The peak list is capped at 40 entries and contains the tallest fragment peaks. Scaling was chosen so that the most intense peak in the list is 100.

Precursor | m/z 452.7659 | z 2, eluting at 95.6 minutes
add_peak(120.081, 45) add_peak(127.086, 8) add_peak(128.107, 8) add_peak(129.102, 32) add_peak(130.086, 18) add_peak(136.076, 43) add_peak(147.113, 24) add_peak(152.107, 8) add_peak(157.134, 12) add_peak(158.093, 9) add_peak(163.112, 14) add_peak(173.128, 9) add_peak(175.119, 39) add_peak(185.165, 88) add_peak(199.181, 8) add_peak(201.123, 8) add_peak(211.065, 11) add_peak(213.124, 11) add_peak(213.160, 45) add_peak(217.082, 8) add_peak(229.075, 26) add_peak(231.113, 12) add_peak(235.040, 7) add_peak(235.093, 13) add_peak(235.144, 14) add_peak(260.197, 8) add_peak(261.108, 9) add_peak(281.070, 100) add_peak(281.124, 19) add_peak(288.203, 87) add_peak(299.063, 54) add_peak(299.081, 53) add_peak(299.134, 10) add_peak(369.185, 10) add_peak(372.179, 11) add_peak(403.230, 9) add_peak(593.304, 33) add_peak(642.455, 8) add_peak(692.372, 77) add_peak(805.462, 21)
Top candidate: VLVW[+3.9949]DLR (prob. 90%)
Precursor error: -0.6 ppm
Explained intensity: 40%
Backbone bonds with an ion: 6 of 6
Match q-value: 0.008
Precursor neutral mass: 903.517 Da
Order taken from the database: none
Fragment matches:
y1: 175.12
y2: 288.20
y3: 403.23
y4: 593.30
y5: 692.37
y6: 805.46
b2: 213.16
y1-17: 158.09
a2: 185.17

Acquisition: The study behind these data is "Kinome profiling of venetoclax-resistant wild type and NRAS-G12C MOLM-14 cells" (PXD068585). Sample: Homo sapiens. Recorded for this sample: strain: MOLM-14; material: cells; genotype: NRAS G12C; extract: multiplexed kinase inhibitor bead enrichment. The peptides come from proteins digested with trypsin. The spectra come from Q Exactive HF, and fragmentation was by HCD.